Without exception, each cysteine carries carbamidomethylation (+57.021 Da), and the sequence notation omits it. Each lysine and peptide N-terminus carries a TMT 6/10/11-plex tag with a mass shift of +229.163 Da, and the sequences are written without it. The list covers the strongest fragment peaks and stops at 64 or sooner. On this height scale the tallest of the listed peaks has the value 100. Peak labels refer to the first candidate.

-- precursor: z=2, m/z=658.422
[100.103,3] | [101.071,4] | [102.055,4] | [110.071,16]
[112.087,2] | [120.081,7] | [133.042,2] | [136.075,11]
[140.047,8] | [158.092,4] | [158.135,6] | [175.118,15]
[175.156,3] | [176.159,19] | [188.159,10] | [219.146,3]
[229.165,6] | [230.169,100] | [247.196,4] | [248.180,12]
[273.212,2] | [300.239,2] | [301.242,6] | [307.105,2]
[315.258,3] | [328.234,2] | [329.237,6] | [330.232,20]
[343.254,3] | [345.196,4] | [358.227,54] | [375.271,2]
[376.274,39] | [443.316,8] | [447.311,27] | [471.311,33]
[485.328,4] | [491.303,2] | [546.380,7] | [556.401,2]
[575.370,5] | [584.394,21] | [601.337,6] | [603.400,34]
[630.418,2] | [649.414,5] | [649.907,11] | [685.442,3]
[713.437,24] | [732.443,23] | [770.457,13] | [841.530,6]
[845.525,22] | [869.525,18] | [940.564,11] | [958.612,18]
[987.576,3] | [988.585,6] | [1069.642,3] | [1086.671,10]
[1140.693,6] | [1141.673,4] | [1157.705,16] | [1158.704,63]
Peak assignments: {"y1": 376.274, "y2": 447.311, "y3": 546.380, "y4": 603.400, "y5": 732.443, "y6": 845.525, "y7": 958.612, "b1": 358.227, "b2": 471.311, "b3": 584.394, "b4": 713.437, "b5": 770.457, "b6": 869.525, "b7": 940.564, "a1": 330.232, "a2": 443.316, "a3": 556.401, "a4": 685.442, "a6": 841.530, "p-H2O(2+)": 649.414, "p-NH3(2+)": 649.907, "imm Q": 101.071, "imm E": 102.055, "intact tag": 230.169}
Putative IDs: {"QLLEGVAK": "99%"}
Modifications: only the fixed ones
Molecular formula: C54[13C]8H108N12[15N]2O16
Monoisotopic mass: 1314.8277 Da
Bonds covered: 7 of 7
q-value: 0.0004
Protein: Cysteine--tRNA ligase, cytoplasmic (NEMVEDRAFT_v1g159064, A7RID2)
Location: 527-534
Species: Nematostella vectensis
Order taken from the database: none

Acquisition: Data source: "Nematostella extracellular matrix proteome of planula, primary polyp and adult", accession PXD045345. Sampled organism(s): Nematostella vectensis. Sample details: material: decellularized mesoglea (extracellular matrix). The peptides result from digestion with trypsin. Acquired on Q Exactive.